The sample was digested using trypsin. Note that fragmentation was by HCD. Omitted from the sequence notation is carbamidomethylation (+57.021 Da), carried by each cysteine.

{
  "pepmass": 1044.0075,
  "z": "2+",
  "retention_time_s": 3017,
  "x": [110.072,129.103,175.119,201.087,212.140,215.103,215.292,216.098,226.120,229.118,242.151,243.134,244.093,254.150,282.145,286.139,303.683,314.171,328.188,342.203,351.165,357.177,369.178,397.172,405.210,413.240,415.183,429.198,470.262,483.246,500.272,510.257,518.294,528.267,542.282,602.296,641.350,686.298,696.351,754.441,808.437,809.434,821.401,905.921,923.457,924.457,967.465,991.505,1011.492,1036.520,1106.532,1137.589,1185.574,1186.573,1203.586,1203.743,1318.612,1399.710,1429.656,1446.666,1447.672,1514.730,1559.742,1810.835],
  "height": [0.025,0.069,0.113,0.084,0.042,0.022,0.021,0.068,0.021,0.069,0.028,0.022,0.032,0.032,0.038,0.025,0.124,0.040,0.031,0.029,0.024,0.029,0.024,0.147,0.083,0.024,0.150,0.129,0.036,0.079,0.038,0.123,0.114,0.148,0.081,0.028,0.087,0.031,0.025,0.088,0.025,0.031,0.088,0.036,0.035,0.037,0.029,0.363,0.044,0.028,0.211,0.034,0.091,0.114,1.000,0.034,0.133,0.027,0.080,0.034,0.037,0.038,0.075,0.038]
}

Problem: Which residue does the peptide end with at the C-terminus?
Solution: Residue: arginine (R).

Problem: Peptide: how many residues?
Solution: 19 residues in total.

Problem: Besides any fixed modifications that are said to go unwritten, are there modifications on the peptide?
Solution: Yes, it is modified: deamidation on N10.

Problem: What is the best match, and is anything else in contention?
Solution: EAVDLLQDPN(deam)GLSTDITER - very high, 99%

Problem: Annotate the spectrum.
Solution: [(175.12, "y1"), (201.09, "b2"), (215.10, "int(VD)"), (216.10, "int(QD-CO)"), (229.12, "int(DL)"), (242.15, "int(LQ)"), (244.09, "int(QD)"), (282.15, "b3-H2O"), (286.14, "int(AVD)"), (328.19, "int(VDL)"), (342.20, "int(DLL)"), (357.18, "int(LQD)"), (397.17, "b4-H2O"), (405.21, "y3"), (415.18, "b4"), (470.26, "int(DLLQ)"), (500.27, "a5"), (510.26, "b5-H2O"), (518.29, "y4"), (528.27, "b5"), (602.30, "y11^2+"), (641.35, "b6"), (821.40, "y7"), (991.51, "y9"), (1106.53, "y10"), (1185.57, "y11-H2O"), (1186.57, "y11-H2O M+1"), (1203.59, "y11"), (1318.61, "y12"), (1429.66, "y13-NH3"), (1446.67, "y13"), (1447.67, "y13 M+1")]

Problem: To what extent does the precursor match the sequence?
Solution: Error in ppm: -3.0 (calculated m/z 1044.0106).

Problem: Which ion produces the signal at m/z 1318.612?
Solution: m/z 1318.612 is labelled y12, which refers to the last 12 residues (DPNGLSTDITER), charge 1+.

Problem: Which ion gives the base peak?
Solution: That peak, m/z 1203.586, is y11: the last 11 residues (PNGLSTDITER), charge 1+.